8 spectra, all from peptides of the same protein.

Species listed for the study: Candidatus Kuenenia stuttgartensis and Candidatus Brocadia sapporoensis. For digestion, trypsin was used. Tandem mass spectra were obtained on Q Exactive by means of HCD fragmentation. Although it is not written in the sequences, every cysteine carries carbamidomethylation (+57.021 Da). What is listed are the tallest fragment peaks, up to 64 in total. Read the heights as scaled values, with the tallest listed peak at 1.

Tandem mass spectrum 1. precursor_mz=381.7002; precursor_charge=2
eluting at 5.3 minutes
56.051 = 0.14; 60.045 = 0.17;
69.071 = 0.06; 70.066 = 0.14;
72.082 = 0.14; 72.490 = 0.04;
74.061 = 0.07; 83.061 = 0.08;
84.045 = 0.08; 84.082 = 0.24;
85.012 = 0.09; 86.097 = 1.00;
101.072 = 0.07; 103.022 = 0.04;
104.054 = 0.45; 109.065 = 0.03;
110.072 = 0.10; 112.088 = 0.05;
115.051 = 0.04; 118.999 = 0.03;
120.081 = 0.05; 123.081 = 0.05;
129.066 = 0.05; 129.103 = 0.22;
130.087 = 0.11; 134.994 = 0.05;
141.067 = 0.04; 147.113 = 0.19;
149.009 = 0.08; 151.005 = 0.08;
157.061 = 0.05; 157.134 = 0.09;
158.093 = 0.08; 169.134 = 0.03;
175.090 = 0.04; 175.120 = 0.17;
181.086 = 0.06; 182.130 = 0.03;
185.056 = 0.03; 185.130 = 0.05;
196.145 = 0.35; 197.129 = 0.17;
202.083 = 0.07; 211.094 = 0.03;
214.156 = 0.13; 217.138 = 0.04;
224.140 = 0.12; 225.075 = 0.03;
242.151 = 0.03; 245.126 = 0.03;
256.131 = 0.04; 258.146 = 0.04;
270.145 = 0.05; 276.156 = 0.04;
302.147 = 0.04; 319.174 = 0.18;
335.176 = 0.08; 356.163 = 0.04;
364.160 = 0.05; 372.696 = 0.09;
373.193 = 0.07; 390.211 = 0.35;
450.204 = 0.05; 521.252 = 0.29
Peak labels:
- 175.120: y1 +R
- 319.174: y3 +GS
- 390.211: y4 +A
- 521.252: y5 +M
- 242.151: b2 +QL
- 373.193: b3 +M
- 158.093: y1-17
- 245.126: y2-17
- 302.147: y3-17
- 224.140: b2-18
- 356.163: b3-17
- 101.072: a1
- 214.156: a2
- 372.696: prec-18^2
- 129.066: int AG
- 60.045: immonium S
- 84.045: immonium Q-17
- 86.097: immonium L/I
- 104.054: immonium M
- 112.088: immonium R-17
Candidate sequences:
* QLMAGSR: 98%

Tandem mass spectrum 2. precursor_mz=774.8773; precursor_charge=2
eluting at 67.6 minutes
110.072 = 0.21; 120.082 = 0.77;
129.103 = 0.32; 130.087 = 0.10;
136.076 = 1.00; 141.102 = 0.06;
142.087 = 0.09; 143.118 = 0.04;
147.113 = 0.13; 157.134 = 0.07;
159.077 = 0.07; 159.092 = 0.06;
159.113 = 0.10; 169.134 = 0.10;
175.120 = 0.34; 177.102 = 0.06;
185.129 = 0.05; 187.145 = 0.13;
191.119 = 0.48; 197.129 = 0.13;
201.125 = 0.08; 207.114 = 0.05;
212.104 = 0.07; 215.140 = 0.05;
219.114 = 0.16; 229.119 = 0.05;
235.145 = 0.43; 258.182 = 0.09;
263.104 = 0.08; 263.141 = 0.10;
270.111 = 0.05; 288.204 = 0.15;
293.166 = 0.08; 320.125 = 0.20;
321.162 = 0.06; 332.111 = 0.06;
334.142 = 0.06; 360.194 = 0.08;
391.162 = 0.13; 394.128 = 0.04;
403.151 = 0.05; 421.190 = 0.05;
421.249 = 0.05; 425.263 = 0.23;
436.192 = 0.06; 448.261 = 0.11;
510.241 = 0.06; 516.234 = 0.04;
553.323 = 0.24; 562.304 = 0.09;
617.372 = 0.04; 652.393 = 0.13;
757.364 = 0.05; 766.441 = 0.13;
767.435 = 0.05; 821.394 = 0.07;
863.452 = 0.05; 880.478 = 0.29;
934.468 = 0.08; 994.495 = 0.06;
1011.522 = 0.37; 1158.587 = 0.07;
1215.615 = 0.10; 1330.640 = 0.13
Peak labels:
- 175.120: y1 +R
- 288.204: y2 +L
- 425.263: y3 +H
- 553.323: y4 +Q
- 652.393: y5 +V
- 766.441: y6 +N
- 880.478: y7 +N
- 1011.522: y8 +M
- 1158.587: y9 +F
- 1215.615: y10 +G
- 1330.640: y11 +D
- 219.114: b2 +AF
- 334.142: b3 +D
- 391.162: b4 +G
- 863.452: y7-17
- 994.495: y8-17
- 191.119: a2
- 263.104: int FD
- 320.125: int FDG
- 110.072: immonium H
- 120.082: immonium F
Candidate sequences:
* AFDGFMNNVQHLR: 99%

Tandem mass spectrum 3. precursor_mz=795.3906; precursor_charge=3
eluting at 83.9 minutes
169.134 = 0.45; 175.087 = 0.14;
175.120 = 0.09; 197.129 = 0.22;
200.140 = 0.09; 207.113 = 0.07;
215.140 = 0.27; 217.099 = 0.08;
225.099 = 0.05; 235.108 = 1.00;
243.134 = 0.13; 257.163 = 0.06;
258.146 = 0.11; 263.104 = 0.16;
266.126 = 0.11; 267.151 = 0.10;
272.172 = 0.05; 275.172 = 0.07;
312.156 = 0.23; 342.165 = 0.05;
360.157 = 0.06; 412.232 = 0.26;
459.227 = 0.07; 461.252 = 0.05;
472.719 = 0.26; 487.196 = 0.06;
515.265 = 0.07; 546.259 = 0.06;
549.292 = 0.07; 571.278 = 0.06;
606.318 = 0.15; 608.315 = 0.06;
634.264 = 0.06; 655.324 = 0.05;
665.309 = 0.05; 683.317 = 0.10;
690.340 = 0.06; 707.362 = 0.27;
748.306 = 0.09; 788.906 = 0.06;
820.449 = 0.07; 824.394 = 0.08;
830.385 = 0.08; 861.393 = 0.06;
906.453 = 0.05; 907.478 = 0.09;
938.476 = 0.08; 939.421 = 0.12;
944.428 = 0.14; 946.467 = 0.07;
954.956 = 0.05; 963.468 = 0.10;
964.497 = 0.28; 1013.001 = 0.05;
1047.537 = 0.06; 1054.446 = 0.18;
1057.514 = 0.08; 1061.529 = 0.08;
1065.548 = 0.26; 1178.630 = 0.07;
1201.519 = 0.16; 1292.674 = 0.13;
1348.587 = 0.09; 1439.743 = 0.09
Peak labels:
- 275.172: y2 +QK
- 412.232: y3 +H
- 549.292: y4 +H
- 606.318: y5 +G
- 707.362: y6 +T
- 820.449: y7 +I
- 907.478: y8 +S
- 964.497: y9 +G
- 1065.548: y10 +T
- 1178.630: y11 +I
- 1292.674: y12 +N
- 1439.743: y13 +F
- 788.906: y14^2 +H
- 963.468: y17^2 +DFS
- 1013.001: y18^2 +V
- 1061.529: y19^2 +P
- 263.104: b2 +DF
- 360.157: b3 +P
- 459.227: b4 +V
- 257.163: y2-18
- 258.146: y2-17
- 690.340: y6-17
- 1047.537: y10-18
- 954.956: y17-17^2
- 235.108: a2
- 169.134: int PV-28
- 197.129: int PV
- 215.140: int IT
- 225.099: int SH
- 266.126: int HQ
- 312.156: int PVD
- 487.196: int DFSH
- 546.259: int PVDFS
- 683.317: int PVDFSH
Candidate sequences:
* DFPVDFSHFNITGSITGHHQK: 99%

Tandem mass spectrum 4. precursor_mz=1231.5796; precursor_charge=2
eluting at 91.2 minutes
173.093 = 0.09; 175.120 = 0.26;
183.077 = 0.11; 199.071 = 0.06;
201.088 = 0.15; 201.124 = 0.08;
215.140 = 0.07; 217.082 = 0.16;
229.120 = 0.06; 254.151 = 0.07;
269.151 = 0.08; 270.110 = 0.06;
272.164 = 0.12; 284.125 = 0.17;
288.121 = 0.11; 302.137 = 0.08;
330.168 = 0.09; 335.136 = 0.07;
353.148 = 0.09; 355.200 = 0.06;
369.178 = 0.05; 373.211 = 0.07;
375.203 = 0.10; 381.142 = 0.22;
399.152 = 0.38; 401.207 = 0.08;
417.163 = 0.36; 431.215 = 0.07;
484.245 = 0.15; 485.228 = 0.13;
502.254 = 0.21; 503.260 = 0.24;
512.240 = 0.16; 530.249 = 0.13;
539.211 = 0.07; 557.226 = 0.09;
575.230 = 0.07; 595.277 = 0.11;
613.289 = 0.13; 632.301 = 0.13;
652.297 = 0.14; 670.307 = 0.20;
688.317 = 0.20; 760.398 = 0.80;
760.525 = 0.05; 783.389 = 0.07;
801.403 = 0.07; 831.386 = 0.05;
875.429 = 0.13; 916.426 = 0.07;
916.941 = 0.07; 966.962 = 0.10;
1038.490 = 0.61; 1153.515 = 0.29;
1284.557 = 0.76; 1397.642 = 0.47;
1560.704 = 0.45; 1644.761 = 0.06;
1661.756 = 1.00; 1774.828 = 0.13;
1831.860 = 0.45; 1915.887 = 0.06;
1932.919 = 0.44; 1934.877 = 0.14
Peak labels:
- 175.120: y1 +R
- 375.203: y3 +AE
- 503.260: y4 +Q
- 632.301: y5 +E
- 760.398: y6 +K
- 875.429: y7 +D
- 1038.490: y8 +Y
- 1153.515: y9 +D
- 1284.557: y10 +M
- 1397.642: y11 +I
- 1560.704: y12 +Y
- 1661.756: y13 +T
- 831.386: y13^2
- 1774.828: y14 +I
- 1831.860: y15 +G
- 916.426: y15^2
- 1932.919: y16 +T
- 966.962: y16^2
- 201.088: b2 +EA
- 302.137: b3 +T
- 417.163: b4 +D
- 530.249: b5 +I
- 688.317: b7 +TG
- 801.403: b8 +I
- 1915.887: y16-17
- 183.077: b2-18
- 284.125: b3-18
- 399.152: b4-18
- 512.240: b5-18
- 613.289: b6-18
- 670.307: b7-18
- 783.389: b8-18
- 173.093: a2
- 502.254: a5
- 199.071: int TD-18
- 201.124: int DI-28
- 215.140: int IT
- 217.082: int TD
- 229.120: int DI
- 254.151: int ITG-18
- 270.110: int ATD-18
- 272.164: int ITG
- 288.121: int ATD
- 330.168: int TDI
- 373.211: int TGIT
- 401.207: int ATDI
- 431.215: int TDIT
Candidate sequences:
* EATDITGITYIMDYDKEQAER: 99%

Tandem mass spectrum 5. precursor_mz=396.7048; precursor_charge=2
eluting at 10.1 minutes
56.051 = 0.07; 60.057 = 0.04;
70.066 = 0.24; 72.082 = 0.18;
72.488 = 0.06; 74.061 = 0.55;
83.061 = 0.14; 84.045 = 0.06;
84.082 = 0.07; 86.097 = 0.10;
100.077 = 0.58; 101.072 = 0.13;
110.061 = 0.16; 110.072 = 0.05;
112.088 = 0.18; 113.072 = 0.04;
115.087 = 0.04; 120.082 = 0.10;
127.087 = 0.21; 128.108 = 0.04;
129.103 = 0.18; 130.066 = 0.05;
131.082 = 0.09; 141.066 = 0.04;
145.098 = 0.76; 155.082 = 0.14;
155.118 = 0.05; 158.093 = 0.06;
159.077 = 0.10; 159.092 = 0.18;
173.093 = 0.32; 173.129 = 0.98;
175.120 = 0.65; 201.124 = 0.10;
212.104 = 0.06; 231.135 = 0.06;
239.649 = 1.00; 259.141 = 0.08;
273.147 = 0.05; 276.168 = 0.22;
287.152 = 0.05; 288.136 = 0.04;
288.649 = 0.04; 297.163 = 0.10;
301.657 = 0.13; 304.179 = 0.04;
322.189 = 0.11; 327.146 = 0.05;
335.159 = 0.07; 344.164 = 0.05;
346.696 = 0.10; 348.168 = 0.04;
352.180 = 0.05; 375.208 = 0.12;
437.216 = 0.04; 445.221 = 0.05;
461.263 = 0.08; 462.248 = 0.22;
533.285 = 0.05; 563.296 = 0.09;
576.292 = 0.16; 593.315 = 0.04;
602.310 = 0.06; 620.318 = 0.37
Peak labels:
- 175.120: y1 +R
- 276.168: y2 +T
- 462.248: y3 +W
- 563.296: y4 +T
- 620.318: y5 +G
- 173.093: b2 +AT
- 158.093: y1-17
- 259.141: y2-17
- 445.221: y3-17
- 273.147: y4-18^2
- 602.310: y5-18
- 301.657: y5-18^2
- 352.180: y6-18^2
- 155.082: b2-18
- 212.104: b3-18
- 145.098: a2
- 74.061: immonium T
- 112.088: immonium R-17
- 159.092: immonium W
Candidate sequences:
* ATGTWTR: 99%

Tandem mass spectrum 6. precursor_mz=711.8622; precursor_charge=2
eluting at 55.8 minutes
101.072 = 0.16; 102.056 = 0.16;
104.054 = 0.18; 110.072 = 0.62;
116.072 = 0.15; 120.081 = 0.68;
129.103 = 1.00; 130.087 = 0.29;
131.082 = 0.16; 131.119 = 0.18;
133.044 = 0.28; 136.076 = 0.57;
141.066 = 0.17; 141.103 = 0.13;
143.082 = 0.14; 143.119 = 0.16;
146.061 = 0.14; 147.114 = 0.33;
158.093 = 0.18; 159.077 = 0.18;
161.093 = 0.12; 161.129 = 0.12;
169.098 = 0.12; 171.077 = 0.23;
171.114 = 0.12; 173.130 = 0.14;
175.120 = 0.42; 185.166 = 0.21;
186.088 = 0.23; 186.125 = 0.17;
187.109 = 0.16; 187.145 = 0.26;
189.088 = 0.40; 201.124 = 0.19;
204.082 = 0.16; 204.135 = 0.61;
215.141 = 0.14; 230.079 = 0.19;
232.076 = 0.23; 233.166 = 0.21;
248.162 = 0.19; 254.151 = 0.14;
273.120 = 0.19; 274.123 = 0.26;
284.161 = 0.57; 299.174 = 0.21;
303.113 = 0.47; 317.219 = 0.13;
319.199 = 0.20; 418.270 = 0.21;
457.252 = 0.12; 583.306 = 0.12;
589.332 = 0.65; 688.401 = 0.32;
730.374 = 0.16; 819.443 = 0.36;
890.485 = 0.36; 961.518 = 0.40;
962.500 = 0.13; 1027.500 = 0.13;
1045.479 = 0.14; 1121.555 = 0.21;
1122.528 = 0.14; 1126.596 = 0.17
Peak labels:
- 147.114: y1 +K
- 204.135: y2 +G
- 317.219: y3 +I
- 418.270: y4 +T
- 589.332: y6 +GN
- 688.401: y7 +V
- 819.443: y8 +M
- 890.485: y9 +A
- 961.518: y10 +A
- 1121.555: y11 +C
- 189.088: b2 +ST
- 129.103: y1-18
- 130.087: y1-17
- 186.125: y2-18
- 187.109: y2-17
- 171.077: b2-18
- 284.161: b3-18
- 161.093: a2
- 273.120: int GNT
- 274.123: int AAM
- 303.113: int CAA
- 104.054: immonium M
- 133.044: immonium C(cam)
Candidate sequences:
* STICAAMVGNTIGK: 99%

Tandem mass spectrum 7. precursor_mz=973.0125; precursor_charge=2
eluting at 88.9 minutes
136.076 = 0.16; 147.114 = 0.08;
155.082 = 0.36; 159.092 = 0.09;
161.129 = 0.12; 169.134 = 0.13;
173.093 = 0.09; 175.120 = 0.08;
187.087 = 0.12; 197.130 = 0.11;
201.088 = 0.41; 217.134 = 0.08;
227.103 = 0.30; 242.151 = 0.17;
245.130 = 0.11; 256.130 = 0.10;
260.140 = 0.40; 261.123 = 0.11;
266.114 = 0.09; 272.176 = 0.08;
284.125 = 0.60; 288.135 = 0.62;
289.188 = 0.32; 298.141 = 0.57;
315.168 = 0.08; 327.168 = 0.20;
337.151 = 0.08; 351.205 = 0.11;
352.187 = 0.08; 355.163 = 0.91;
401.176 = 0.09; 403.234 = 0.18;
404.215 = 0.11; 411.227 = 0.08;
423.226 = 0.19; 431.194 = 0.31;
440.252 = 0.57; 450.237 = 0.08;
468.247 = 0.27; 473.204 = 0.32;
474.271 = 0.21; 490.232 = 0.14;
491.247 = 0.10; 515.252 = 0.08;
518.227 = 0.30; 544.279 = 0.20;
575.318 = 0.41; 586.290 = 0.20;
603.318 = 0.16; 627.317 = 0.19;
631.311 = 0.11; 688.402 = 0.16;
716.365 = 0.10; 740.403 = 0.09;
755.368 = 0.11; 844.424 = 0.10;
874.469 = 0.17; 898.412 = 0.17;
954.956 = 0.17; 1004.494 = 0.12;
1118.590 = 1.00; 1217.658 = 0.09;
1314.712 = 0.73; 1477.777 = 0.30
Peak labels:
- 147.114: y1 +K
- 403.234: y4 +GAQ
- 474.271: y5 +A
- 575.318: y6 +T
- 688.402: y7 +I
- 874.469: y9 +GE
- 1118.590: y11 +PF
- 1217.658: y12 +V
- 1314.712: y13 +P
- 1477.777: y14 +Y
- 155.082: b2 +GP
- 284.125: b3 +E
- 355.163: b4 +A
- 468.247: b5 +I
- 631.311: b6 +Y
- 266.114: b3-18
- 337.151: b4-18
- 450.237: b5-18
- 256.130: a3
- 327.168: a4
- 440.252: a5
- 603.318: a6
- 169.134: int PV-28
- 173.093: int TA
- 197.130: int PV
- 201.088: int EA
- 217.134: int PF-28
- 227.103: int PE
- 245.130: int PF
- 261.123: int YP
- 298.141: int PEA
- 411.227: int PEAI
- 431.194: int PFGE
- 544.279: int PFGEI
- 627.317: int PVPFGE
- 136.076: immonium Y
Candidate sequences:
* GPEAIYPVPFGEITAGAQK: 99%

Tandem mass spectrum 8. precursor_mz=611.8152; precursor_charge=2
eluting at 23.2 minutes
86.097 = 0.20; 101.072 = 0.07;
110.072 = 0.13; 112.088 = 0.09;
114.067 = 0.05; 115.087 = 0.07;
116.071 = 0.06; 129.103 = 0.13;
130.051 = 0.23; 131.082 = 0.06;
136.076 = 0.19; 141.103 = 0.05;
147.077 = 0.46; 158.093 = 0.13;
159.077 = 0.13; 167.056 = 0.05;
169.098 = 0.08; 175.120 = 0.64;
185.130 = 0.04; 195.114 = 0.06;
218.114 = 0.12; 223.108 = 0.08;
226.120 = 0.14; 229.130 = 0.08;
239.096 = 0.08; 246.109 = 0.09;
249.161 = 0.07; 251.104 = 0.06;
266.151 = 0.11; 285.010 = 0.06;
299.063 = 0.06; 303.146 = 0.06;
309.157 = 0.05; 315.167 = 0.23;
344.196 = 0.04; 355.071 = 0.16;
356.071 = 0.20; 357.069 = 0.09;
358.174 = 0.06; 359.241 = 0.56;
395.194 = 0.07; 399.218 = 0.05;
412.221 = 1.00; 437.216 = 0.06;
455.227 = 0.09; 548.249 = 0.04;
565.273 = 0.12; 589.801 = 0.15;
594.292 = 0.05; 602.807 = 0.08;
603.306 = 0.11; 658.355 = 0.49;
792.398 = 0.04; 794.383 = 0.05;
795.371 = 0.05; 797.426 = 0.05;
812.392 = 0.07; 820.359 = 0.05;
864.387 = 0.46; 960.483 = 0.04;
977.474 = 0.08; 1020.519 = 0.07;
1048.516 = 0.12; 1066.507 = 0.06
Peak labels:
- 175.120: y1 +R
- 359.241: y3 +LA
- 658.355: y6 +PSD
- 159.077: b2 +TG
- 246.109: b3 +S
- 565.273: b5 +YR
- 864.387: b8 +PSD
- 977.474: b9 +L
- 1048.516: b10 +A
- 158.093: y1-17
- 229.130: y2-17
- 797.426: y7-17
- 399.218: y7-17^2
- 548.249: b5-17
- 131.082: a2
- 218.114: a3
- 1020.519: a10
- 602.807: prec-18^2
- 603.306: prec-17^2
- 185.130: int LA
- 223.108: int SY-28
- 251.104: int SY
- 86.097: immonium L/I
- 112.088: immonium R-17
- 136.076: immonium Y
Candidate sequences:
* TGSYRPSDLAR: 99%
Likely also present: VGNSPQTQPPAQ [z=2] - y1 147.077, y3 315.167, b4 358.174, y4 412.221, b5 455.227, b8 812.392

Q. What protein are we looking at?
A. Glutamate synthase (NADPH) large chain (KsCSTR_11170, Q1PYI0, Kuenenia stuttgartiensis).

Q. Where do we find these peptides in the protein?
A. ATGTWTR (12-18), GPEAIYPVPFGEITAGAQK (50-68), DFPVDFSHFNITGSITGHHQK (69-89), AFDGFMNNVQHLR (284-296), TGSYRPSDLAR (307-317), STICAAMVGNTIGK (409-422), QLMAGSR (477-483), EATDITGITYIMDYDKEQAER (501-521).

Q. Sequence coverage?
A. Coverage = 113/525 residues = 22%.